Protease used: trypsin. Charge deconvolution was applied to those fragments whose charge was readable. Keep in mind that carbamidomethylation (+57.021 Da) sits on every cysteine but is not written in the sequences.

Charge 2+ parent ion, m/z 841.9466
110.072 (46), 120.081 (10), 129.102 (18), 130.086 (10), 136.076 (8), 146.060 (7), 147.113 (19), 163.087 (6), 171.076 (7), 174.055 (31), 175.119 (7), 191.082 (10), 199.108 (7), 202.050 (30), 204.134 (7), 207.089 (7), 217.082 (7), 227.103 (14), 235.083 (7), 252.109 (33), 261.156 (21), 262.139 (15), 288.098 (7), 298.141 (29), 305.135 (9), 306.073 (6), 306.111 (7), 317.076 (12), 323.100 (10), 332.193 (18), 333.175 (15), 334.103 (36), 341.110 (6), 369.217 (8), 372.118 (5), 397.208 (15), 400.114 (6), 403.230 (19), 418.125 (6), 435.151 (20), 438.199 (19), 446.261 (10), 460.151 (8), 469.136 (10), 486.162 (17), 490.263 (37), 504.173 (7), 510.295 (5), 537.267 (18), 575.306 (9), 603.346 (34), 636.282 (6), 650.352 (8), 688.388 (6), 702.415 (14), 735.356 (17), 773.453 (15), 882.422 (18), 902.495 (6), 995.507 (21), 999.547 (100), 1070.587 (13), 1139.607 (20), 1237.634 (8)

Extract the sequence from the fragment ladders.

The precursor's neutral mass is 1681.879 Da, given m/z 841.9466 and charge 2+.

y series (read from the C-terminus; start 19.018, water plus a proton):
y1 147.113: +128.095 = K
y2 262.139: +115.026 = D
y3 333.175: +71.036 = A
y4 446.261: +113.086 = L/I
y5 575.306: +129.045 = E
y6 688.388: +113.082 = L/I
Gap from the last y ion to MH+: 994.50 = unidentified residues

The b series is read from the N-terminus and starts from a proton (1.007):
b2 252.109: +251.102 = a gap that fits H + N (order open)
b? 636.282: +384.173 = unidentified residues
b? 735.356: +99.074 = V
b? 882.422: +147.066 = F
b? 995.507: +113.085 = L/I
b? 1237.634: +242.127 = a gap that fits E + L/I, or K + N (order open)

Together the steps give (251.102 Da)(384.173 Da)VFLLELADK, with each open stretch written as its mass. I and L are not distinguished.

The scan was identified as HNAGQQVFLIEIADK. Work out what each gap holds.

HN weighs 251.102, for the gap of 251.102.
AGQQ weighs 384.176, for the gap of 384.173.
Whole peptide: calculated 1681.879 Da, measured 1681.879.

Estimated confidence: confident
Peaks accounted for:
- imm H, 110.07
- imm F, 120.08
- y1-18, 129.10
- y1-17, 130.09
- y1, 147.11
- b2-17, 235.08
- b2, 252.11
- y2, 262.14
- b3-18, 305.14
- y3, 333.18
- y4, 446.26
- y5, 575.31
- b6, 636.28
- y6, 688.39
- b7, 735.36
- b8, 882.42
- b9, 995.51
- b11, 1237.63